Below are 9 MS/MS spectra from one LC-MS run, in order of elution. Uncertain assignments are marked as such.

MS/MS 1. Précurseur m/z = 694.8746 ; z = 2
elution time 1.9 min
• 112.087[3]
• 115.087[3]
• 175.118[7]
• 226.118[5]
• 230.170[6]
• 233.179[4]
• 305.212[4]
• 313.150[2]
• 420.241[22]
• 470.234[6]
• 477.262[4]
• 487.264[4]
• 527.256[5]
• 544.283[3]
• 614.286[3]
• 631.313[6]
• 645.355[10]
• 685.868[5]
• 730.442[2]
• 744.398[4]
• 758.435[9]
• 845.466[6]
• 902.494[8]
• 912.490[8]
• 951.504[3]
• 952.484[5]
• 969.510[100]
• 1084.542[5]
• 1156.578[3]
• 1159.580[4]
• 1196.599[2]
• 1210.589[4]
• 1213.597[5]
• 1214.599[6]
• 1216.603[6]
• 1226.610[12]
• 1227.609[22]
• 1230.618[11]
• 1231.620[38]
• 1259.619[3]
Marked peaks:
  175.12 y1
  487.26 y4
  544.28 y5
  631.31 y6
  744.40 y7
  912.49 y9
  969.51 y10
  420.24 b1
  477.26 b2
  645.36 b4
  758.44 b5
  845.47 b6
  902.49 b7
  470.23 y4-NH3
  527.26 y5-NH3
  614.29 y6-NH3
  951.50 y10-H2O
  952.48 y10-NH3
  730.44 a5
  685.87 precursor-H2O++
  226.12 internal-PQ
  313.15 internal-PQS
  112.09 R-NH3 immonium
  305.21 cleaved tag
Best match: [+304.2071]-DGPALSGPQSR
ID confidence: near certain, 99%
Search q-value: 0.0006 | Residues the ladder does not order: P3-A4, P8-S10

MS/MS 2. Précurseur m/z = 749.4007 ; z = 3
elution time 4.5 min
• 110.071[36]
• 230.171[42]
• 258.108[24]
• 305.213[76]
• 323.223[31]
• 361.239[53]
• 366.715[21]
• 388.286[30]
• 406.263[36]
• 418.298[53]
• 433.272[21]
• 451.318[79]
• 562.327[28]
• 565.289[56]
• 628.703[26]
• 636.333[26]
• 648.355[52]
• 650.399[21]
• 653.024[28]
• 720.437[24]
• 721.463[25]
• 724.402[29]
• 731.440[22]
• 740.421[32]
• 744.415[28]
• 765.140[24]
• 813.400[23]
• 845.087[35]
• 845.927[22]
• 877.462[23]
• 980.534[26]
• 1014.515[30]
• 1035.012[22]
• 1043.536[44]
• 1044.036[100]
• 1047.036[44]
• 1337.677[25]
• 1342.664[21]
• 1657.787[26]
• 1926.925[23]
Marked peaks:
  451.32 y1
  721.46 y3
  361.24 y3++
  418.30 b1
  813.40 y11-H2O++
  305.21 cleaved tag
Best match: [+304.2071]-LGQEFEETTADNRK[+304.2071]
ID confidence: toss-up, 60%
Other possibilities: something unlisted (toss-up, 40%)

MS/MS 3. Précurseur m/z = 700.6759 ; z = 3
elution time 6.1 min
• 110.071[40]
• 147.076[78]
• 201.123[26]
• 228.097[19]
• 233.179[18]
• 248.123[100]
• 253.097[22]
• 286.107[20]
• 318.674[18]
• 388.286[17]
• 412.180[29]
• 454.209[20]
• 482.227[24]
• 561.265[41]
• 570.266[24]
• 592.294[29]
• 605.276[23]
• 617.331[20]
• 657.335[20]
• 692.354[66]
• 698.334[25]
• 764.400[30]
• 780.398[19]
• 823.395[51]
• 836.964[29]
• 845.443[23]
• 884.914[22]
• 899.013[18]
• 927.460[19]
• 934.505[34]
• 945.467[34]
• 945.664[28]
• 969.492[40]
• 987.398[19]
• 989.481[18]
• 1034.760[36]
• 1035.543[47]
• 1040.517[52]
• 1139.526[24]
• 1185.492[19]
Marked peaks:
  147.08 y1
  248.12 y2
  570.27 y17+++
  692.35 b4
  823.40 b5
  1139.53 b9
Best match: [+304.2071]-SENGMTGSASSLNNVVTQ
ID confidence: very likely, 90%
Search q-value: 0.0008 | Residues the ladder does not order: E2-G4, T6-A9, S10-V16

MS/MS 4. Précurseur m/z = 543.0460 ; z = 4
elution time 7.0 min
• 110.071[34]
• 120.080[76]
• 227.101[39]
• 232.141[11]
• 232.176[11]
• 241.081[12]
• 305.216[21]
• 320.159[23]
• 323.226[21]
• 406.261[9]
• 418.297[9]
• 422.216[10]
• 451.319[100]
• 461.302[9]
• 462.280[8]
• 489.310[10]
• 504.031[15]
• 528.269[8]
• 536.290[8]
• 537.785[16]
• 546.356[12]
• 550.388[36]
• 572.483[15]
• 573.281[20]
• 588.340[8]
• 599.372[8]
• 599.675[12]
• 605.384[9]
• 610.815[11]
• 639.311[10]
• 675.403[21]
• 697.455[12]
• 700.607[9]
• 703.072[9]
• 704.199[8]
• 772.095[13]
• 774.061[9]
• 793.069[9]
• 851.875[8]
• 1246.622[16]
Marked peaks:
  451.32 y1
  550.39 y2
  697.46 y3
  462.28 y5++
  418.30 b1
  546.36 b2
  675.40 b3
  1246.62 b8
  227.10 internal-PE
  120.08 F immonium
  305.22 cleaved tag
Best match: [+304.2071]-LQEEQENAPEFVK[+304.2071]
ID confidence: near certain, 99%
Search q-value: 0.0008 | Residues the ladder does not order: E4-A8, P9-E10

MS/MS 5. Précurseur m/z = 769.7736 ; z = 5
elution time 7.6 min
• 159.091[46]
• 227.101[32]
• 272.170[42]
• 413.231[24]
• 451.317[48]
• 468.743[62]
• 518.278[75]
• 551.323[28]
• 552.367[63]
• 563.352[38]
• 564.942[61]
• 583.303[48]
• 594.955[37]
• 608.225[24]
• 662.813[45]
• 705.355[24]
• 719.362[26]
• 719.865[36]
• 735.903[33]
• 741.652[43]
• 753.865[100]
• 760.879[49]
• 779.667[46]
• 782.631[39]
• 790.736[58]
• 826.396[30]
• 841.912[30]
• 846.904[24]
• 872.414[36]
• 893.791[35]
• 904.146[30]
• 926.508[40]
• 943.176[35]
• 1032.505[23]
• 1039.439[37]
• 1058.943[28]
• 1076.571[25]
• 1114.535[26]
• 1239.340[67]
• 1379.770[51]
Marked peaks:
  451.32 y1
  552.37 y2
  413.23 y5++
  926.51 y6
  1032.51 y17++
  468.74 b5++
  518.28 b6++
  662.81 b8++
  719.36 b9++
  753.87 b10-H2O++
  846.90 b11-H2O++
  159.09 W immonium
  719.87 b9++ isotope
Best match: [+304.2071]-EHEHVVEC[+57.0215]ISWAPESSYSSISEATGSETK[+304.2071]
ID confidence: very likely, 90%
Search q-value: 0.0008 | Residues the ladder does not order: E1-V5, E7-C8, S10-A12, P13-A23, G25-E27

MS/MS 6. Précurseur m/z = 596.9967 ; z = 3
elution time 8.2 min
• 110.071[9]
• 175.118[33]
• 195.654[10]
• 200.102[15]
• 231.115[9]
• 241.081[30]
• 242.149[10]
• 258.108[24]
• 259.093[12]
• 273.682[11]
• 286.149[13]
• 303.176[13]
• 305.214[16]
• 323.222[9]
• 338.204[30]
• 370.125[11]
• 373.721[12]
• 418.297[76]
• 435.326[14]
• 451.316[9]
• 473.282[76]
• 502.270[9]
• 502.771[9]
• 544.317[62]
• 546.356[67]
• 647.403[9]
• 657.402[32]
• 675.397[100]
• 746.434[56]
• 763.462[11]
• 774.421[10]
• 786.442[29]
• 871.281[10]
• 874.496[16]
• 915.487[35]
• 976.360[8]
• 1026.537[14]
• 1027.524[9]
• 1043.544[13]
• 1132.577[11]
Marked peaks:
  175.12 y1
  303.18 y2
  473.28 y4
  544.32 y5
  657.40 y6
  786.44 y7
  915.49 y8
  1043.54 y9
  418.30 b1
  546.36 b2
  675.40 b3
  746.43 b4
  874.50 b5
  1132.58 b7
  286.15 y2-NH3
  647.40 a3
  200.10 internal-AQ
  241.08 internal-EE-H2O
  242.15 internal-LQ
  258.11 internal-QE
  259.09 internal-EE
  305.21 cleaved tag
Best match: [+304.2071]-LQEAQEELAGLQR
ID confidence: near certain, 99%
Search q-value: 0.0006 | Residues the ladder does not order: G10-L11

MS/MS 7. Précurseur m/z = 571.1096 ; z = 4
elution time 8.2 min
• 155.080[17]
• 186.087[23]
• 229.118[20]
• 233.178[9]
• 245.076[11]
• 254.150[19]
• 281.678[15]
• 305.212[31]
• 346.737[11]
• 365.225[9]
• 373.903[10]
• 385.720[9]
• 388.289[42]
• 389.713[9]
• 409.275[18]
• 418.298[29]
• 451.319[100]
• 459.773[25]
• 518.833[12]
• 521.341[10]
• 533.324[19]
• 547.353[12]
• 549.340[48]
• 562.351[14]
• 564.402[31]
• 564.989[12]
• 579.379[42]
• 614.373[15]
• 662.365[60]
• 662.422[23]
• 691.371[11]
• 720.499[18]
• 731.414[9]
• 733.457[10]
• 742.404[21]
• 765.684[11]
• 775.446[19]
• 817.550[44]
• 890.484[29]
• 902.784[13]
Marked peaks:
  451.32 y1
  564.40 y2
  720.50 y4
  817.55 y5
  409.28 y5++
  418.30 b1
  549.34 b2
  662.42 b3
  733.46 b4
  521.34 a2
  254.15 internal-PGV
  305.21 cleaved tag
Best match: [+304.2071]-IMIANANK[+304.2071]PGVLK[+304.2071]
ID confidence: near certain, 99%
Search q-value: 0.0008 | Residues the ladder does not order: N5-K8, G10-V11

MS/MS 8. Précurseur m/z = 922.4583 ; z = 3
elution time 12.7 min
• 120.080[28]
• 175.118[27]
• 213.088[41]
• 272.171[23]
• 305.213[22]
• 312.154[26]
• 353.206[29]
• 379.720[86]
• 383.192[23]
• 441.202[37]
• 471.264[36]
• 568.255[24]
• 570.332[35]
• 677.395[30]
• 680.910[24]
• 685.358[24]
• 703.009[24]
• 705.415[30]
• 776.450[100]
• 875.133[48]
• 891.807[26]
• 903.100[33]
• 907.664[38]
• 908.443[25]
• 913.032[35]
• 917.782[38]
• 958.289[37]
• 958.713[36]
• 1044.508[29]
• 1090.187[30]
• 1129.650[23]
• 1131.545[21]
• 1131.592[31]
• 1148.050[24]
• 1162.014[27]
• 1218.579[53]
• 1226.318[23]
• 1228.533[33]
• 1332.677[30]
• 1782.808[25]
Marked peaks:
  175.12 y1
  272.17 y2
  471.26 y4
  570.33 y5
  685.36 y6
  1044.51 y9
  1131.55 y10
  1218.58 y11
  705.42 b4
  776.45 b5
  312.15 internal-PDV
  383.19 internal-APDV
  305.21 cleaved tag
Best match: [+304.2071]-AEVTAPDVEMSLSSMEVDVQAPR
ID confidence: very likely, 90%
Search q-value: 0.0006 | Residues the ladder does not order: A1-T4, P6-L12, M15-V17, Q20-A21

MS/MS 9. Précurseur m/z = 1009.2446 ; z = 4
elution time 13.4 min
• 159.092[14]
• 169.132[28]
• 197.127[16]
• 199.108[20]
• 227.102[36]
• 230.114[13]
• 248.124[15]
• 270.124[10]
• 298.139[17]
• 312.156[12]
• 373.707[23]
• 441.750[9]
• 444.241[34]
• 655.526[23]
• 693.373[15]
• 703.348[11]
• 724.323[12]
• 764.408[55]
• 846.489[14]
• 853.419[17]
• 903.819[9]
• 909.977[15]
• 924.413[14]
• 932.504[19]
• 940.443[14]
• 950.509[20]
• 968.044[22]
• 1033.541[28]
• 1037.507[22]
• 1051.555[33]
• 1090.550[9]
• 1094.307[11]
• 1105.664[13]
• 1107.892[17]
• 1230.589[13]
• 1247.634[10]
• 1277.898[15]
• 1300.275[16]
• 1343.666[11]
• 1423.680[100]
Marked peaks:
  853.42 y7
  940.44 y8
  1423.68 y13
  1230.59 y22++
  693.37 b4
  764.41 b5
  950.51 b7
  1051.56 b8
  932.50 b7-H2O
  1033.54 b8-H2O
  169.13 internal-PV-CO
  197.13 internal-PV
  199.11 internal-TP
  227.10 internal-PE
  298.14 internal-PEA
  312.16 internal-PVD
  159.09 W immonium
Best match: [+304.2071]-EASTAVSTPEAPEPPSQEQWAIPVDATSPVGDFYR
ID confidence: very likely, 90%
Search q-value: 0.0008 | Residues the ladder does not order: E1-T4, V6-S7, P9-E13, P14-I22, P23-T27, P29-R35

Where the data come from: Sample species: Homo sapiens. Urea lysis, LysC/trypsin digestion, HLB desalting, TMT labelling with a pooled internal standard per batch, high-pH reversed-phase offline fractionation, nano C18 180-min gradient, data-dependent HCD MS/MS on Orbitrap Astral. Protease used: trypsin. Fragmentation by HCD; spectra measured on Orbitrap Astral.